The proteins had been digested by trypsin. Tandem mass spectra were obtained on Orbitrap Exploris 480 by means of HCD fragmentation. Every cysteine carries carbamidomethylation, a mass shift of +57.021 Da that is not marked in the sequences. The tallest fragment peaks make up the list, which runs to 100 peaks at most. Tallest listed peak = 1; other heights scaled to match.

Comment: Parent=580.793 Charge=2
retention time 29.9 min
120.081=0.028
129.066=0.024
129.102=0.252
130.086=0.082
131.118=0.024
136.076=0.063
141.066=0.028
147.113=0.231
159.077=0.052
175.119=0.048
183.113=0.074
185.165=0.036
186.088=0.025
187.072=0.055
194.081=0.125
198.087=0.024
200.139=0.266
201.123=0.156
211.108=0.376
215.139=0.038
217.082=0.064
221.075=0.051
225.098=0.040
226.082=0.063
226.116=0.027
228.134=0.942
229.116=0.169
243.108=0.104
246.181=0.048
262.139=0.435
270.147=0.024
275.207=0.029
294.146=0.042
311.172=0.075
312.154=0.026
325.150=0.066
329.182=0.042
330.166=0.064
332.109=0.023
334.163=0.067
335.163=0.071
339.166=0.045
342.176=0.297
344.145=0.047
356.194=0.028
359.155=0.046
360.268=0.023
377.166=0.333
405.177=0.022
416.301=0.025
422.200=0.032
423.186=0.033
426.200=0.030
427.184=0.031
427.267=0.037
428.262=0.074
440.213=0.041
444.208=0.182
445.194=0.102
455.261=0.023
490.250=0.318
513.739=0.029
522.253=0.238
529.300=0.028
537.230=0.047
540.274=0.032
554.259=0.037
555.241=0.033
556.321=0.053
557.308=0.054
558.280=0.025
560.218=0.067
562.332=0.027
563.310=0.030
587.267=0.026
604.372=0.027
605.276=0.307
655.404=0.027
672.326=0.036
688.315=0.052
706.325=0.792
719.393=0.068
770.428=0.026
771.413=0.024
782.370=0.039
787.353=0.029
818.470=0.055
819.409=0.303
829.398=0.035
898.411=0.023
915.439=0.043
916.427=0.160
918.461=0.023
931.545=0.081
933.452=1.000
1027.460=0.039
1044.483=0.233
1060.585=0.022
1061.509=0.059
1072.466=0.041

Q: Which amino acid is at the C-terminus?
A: Lysine, i.e. K.

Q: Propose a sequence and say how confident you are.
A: VQNITDIDDK
Probability correct: 99%

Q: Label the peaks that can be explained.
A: 129.102: y1-H2O | 130.086: y1-NH3 | 147.113: y1 | 200.139: a2 | 201.123: int(DI-CO) | 211.108: b2-NH3 | 215.139: int(IT) | 217.082: int(TD) | 228.134: b2 | 229.116: int(DI) | 243.108: int(QN) | 262.139: y2 | 311.172: int(NIT-H2O) | 312.154: int(ITD-H2O) | 325.150: b3-NH3 | 329.182: int(NIT) | 330.166: int(ITD) | 342.176: b3 | 344.145: int(DID) | 356.194: int(QNI) | 359.155: y3-H2O | 377.166: y3 | 427.267: a4 | 444.208: int(NITD) | 445.194: int(TDID) | 455.261: b4 | 490.250: y4 | 522.253: y9-H2O 2+ | 587.267: y5-H2O | 605.276: y5 | 688.315: y6-H2O | 706.325: y6 | 819.409: y7 | 915.439: y8-H2O | 916.427: y8-NH3 | 933.452: y8 | 1044.483: y9-NH3 | 1061.509: y9